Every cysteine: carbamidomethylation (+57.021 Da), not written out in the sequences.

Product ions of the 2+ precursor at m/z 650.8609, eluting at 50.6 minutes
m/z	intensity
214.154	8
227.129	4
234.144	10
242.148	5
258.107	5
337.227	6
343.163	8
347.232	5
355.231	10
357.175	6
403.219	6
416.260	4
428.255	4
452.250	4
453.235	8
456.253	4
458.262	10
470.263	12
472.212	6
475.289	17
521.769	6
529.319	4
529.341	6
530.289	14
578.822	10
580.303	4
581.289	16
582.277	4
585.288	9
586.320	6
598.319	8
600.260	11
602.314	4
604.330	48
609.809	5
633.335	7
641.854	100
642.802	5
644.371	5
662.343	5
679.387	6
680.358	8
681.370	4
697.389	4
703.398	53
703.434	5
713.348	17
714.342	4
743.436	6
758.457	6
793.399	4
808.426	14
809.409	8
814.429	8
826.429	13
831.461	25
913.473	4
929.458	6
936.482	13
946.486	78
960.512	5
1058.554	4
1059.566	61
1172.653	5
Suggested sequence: QLIDQVEQISK
Reliability: weak
Also possible: QLLDQVEQISK (weak)
The I/L forms fit the peaks equally well.
Precursor neutral mass: 1299.707 Da
Annotation for the leading candidate:
mz,ion
234.144,y2
347.232,y3
475.289,y4
604.330,y5
703.398,y6
831.461,y7
946.486,y8
1059.566,y9
530.289,y9++
1172.653,y10
242.148,b2
355.231,b3
470.263,b4
598.319,b5
697.389,b6
826.429,b7
458.262,y4-NH3
586.320,y5-H2O
814.429,y7-NH3
929.458,y8-NH3
521.769,y9-NH3++
337.227,b3-H2O
452.250,b4-H2O
453.235,b4-NH3
580.303,b5-H2O
581.289,b5-NH3
679.387,b6-H2O
680.358,b6-NH3
808.426,b7-H2O
809.409,b7-NH3
936.482,b8-H2O
214.154,a2
641.854,precursor-H2O++
258.107,internal-EQ
343.163,internal-DQV
357.175,internal-IDQ

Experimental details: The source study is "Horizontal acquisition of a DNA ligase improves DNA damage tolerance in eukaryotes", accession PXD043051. The sample is from Adineta vaga. The sample: material: whole animal soluble protein extract. Protease used: trypsin. The instrument used was timsTOF Pro.